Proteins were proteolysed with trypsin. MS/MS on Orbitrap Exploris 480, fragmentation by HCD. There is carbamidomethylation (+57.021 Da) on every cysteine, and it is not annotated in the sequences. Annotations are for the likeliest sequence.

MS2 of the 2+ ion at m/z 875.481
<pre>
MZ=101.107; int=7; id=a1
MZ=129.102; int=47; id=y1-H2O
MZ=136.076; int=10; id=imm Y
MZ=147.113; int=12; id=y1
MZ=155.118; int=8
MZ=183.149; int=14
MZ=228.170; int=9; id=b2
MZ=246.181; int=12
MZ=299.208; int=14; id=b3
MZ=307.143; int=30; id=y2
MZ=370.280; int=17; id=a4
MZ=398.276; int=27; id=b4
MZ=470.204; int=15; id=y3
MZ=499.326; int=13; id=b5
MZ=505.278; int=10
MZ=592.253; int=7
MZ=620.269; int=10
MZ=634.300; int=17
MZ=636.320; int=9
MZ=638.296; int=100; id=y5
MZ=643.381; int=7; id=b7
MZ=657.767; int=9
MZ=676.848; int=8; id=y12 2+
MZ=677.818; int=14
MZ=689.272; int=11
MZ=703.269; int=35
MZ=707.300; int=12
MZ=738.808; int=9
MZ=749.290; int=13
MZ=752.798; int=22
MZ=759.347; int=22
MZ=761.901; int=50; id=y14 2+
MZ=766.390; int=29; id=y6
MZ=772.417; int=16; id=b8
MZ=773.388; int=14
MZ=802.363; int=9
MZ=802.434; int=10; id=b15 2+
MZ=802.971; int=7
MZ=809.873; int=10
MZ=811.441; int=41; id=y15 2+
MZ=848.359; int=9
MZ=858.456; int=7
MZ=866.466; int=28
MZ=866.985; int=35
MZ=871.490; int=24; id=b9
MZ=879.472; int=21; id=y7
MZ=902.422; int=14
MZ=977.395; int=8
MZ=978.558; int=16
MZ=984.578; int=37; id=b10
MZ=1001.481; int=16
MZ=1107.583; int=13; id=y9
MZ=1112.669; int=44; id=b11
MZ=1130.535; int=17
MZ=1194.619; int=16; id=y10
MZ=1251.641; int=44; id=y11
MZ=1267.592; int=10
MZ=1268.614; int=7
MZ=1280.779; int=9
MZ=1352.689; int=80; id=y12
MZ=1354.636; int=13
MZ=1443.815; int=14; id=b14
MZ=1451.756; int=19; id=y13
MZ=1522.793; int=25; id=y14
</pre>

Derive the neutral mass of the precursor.
Neutral mass = 2 × (m/z − 1.00728) = 1748.947 Da.

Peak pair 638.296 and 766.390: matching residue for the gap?
The observed gap, 128.094, agrees with the residue mass of lysine (K), 128.095.

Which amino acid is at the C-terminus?
That is lysine (K).

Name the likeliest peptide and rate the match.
{"KVAVTGSEVLKPAYCK": "99%"}
Further peaks fit a co-eluting peptide: MTYSHEVEHMCVVK [z=2] - y2 (246.181), y4 (505.278), y5 (636.320), b6 (749.290), b7 (848.359), y7 (902.422), y9 (1130.535), y10 (1267.592)